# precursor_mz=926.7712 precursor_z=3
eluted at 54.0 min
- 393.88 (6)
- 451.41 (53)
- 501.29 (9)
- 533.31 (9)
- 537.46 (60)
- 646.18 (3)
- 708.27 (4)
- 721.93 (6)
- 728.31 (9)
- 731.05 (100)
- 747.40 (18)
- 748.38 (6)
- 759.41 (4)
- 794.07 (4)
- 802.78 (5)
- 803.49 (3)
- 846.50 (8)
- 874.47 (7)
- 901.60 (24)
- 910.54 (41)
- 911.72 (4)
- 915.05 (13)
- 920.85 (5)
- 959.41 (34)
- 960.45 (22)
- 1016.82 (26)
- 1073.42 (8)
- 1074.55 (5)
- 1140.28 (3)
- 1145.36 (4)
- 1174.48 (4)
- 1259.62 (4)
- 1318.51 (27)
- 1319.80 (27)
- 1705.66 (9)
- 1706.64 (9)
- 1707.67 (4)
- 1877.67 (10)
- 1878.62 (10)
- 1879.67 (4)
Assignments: 731.05 -> b12 2+, 537.46 -> b8 2+, 451.41 -> b6 2+, 910.54 -> b16 2+, 959.41 -> y9, 1318.51 -> y13, 1016.82 -> b18 2+, 901.60 -> b16-H2O 2+ or b6, 960.45 -> y9 M+1, 747.40 -> y7, 1878.62 -> y19 M+1, 1877.67 -> y19, 1706.64 -> y17 M+1, 1705.66 -> y17, 501.29 -> b2, 533.31 -> y5, 846.50 -> b15 2+, 1073.42 -> b8, 393.88 -> b5 2+, 748.38 -> y7 M+1, 721.93 -> b12-H2O 2+, 802.78 -> b14 2+, 920.85 -> p-H2O 3+, 1074.55 -> b8 M+1, 759.41 -> b13 2+, 1174.48 -> y11, 708.27 -> y14-H2O 2+, 646.18 -> y6
Possible identities:
#1 (+229.16)-RDGVEDGDSQGDGSSQPDTISIASR: 99%
Modified residues: a TMT 6/10/11-plex tag on the N-terminus | Chemical formula: C107[13C]4H181N34[15N]O48 | Error: +0.5 ppm | Precursor neutral mass: 2777.292 Da | Order not shown by the fragments: R1-D2, G3-E5, G7-D8, S9-D12, P17-D18, S21-R25

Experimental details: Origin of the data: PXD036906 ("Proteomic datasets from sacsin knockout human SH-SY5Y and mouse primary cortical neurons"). In terms of species, the sample is from Mus musculus. Enzyme: trypsin. The spectra were recorded with CID fragmentation. Fragment m/z values are accurate only to about 0.5.